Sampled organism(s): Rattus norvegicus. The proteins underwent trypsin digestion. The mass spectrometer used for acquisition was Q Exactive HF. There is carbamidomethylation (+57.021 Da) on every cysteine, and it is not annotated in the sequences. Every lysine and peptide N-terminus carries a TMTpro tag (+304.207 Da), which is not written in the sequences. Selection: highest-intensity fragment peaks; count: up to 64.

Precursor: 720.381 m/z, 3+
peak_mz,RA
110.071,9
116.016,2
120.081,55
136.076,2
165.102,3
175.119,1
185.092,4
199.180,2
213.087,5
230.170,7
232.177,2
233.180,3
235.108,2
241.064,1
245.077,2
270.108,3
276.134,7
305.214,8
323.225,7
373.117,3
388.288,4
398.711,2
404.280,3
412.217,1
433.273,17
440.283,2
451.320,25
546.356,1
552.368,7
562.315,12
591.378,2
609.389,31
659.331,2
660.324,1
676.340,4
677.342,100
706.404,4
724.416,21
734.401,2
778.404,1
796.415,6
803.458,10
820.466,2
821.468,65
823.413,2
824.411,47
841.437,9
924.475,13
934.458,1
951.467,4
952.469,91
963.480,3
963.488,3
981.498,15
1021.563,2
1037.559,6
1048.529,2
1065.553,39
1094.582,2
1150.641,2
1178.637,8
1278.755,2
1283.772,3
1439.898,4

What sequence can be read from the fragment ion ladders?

The neutral mass is 2158.121 Da for the 3+ precursor at m/z 720.381.

y series (read from the C-terminus; start 19.018, water plus a proton):
y1 451.320: +432.302 = K(+304.21)
y2 552.368: +101.048 = T
y3 609.389: +57.021 = G
y4 724.416: +115.027 = D
y5 821.468: +97.052 = P
y6 981.498: +160.030 = C(+57.02)
y7 1094.582: +113.084 = L/I
Subtracting the last y ion from MH+: 1064.55 = a gap of unknown composition

Take a proton (1.007) as the start and read the b series from the N-terminus:
b1 433.273: +432.266 = Q with the terminal +304.21
b2 562.315: +129.042 = E
b3 677.342: +115.027 = D
b4 824.411: +147.069 = F
b5 952.469: +128.058 = Q
b6 1065.553: +113.084 = L/I
b7 1178.637: +113.084 = L/I

Sequence matched: QEDFQLLCPDGTK (theoretical mass 2158.123 Da). The masses do not tell L from I, so that choice is not read from the ladders.

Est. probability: 99%
Labelled peaks: b3 = 677.34 | b5 = 952.47 | y5 = 821.47 | imm(F) = 120.08 | b4 = 824.41 | b6 = 1065.55 | y3 = 609.39 | y1 = 451.32 | y4 = 724.42 | b1 = 433.27 | y6 = 981.50 | a5 = 924.48 | b2 = 562.32 | y5-H2O = 803.46 | b7 = 1178.64 | tag ion = 305.21 | y2 = 552.37 | internal FQ = 276.13 | a4 = 796.42 | a6 = 1037.56 | internal PD = 213.09 | internal PD-CO = 185.09 | y4-H2O = 706.40 | y6-H2O = 963.49 | internal PDG = 270.11 | internal CPD = 373.12 | y3-H2O = 591.38 | b3-H2O = 659.33 | y7 = 1094.58 | internal ED = 245.08 | b6-NH3 = 1048.53 | a7 = 1150.64 | b5-H2O = 934.46